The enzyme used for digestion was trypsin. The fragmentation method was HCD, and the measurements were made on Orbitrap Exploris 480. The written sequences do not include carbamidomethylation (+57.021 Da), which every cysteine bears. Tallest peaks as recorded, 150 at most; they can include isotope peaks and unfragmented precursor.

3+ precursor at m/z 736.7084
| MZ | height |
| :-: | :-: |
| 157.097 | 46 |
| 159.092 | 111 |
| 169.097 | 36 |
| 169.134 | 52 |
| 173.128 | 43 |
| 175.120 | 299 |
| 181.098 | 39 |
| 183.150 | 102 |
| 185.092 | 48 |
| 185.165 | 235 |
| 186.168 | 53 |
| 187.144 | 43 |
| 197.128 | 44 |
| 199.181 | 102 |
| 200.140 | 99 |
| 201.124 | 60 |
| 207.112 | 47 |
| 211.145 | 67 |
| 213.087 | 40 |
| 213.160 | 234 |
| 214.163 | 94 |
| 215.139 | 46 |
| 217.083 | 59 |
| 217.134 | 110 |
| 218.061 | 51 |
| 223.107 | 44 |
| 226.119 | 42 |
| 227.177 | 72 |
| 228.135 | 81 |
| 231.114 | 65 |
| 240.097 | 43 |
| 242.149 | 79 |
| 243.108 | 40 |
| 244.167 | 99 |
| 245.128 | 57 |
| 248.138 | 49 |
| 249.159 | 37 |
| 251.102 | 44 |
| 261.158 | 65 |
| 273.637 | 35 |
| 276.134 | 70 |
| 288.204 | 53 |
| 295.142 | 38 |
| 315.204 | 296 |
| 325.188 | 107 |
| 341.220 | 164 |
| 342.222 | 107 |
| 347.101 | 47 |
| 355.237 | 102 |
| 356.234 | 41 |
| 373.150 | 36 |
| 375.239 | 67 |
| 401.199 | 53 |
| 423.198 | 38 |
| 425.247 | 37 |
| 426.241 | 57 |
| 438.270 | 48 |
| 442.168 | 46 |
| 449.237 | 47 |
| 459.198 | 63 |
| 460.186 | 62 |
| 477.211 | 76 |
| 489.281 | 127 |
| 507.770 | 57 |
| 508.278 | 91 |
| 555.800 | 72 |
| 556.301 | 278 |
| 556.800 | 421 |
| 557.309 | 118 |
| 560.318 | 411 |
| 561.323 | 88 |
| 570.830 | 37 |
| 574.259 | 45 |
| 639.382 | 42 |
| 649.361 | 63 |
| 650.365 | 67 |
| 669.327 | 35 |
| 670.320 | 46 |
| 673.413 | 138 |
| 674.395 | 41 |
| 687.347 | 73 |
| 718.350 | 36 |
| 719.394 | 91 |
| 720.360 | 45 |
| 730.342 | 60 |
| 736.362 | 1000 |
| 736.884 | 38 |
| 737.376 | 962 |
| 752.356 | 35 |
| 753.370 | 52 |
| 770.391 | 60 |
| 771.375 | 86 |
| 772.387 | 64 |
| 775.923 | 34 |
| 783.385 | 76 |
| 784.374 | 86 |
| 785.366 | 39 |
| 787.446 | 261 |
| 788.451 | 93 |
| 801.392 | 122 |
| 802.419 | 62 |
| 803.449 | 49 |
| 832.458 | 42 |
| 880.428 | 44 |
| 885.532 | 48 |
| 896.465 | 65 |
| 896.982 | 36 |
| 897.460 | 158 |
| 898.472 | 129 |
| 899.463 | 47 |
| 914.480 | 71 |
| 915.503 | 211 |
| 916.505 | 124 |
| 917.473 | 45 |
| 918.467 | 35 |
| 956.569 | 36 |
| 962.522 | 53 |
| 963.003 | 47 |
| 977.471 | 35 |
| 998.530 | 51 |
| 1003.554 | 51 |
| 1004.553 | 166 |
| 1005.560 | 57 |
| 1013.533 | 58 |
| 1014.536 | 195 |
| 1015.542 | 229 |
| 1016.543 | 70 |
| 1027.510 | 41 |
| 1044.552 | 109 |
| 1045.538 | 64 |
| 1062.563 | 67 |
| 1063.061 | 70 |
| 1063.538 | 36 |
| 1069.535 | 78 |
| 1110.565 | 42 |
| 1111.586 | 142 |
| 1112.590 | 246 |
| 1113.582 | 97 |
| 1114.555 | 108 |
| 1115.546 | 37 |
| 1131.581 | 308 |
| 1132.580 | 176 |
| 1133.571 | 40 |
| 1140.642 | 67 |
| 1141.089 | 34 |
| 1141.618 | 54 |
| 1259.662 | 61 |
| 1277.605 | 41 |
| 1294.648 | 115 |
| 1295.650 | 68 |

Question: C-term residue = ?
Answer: Residue: arginine (R).

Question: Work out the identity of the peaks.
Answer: 560.318 is y(5), 1131.581 is y(10), 175.120 is y(1), 787.446 is y(7), 915.503 is y(8), 1132.580 is y(10) iso1, 341.220 is int. INL, 897.460 is b(8)-NH3, 489.281 is y(4), 916.505 is y(8) iso1, 801.392 is b(7), 1294.648 is y(11), 1044.552 is y(9), 1114.555 is y(10)-NH3, 325.188 is int. PIN, 788.451 is y(7) iso1, 561.323 is y(5) iso1, 784.374 is b(7)-NH3, 783.385 is b(7)-H2O, 477.211 is b(4), 687.347 is b(6), 914.480 is b(8), 276.134 is b(2), 1295.650 is y(11) iso1, 375.239 is y(3), 896.465 is b(8)-H2O, 459.198 is b(4)-H2O, 460.186 is b(4)-NH3, 288.204 is y(2), 248.138 is a(2), 438.270 is int. PINL, 670.320 is b(6)-NH3, 574.259 is b(5), 1027.510 is y(9)-NH3, 1277.605 is y(11)-NH3, 373.150 is b(3)-NH3

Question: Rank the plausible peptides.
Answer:
* QFNSPINLYSEQNIANSIR	0.99

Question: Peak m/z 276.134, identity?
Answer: m/z 276.134 is b(2): the first 2 residues (QF), charge 1+.

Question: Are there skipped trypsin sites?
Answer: Zero.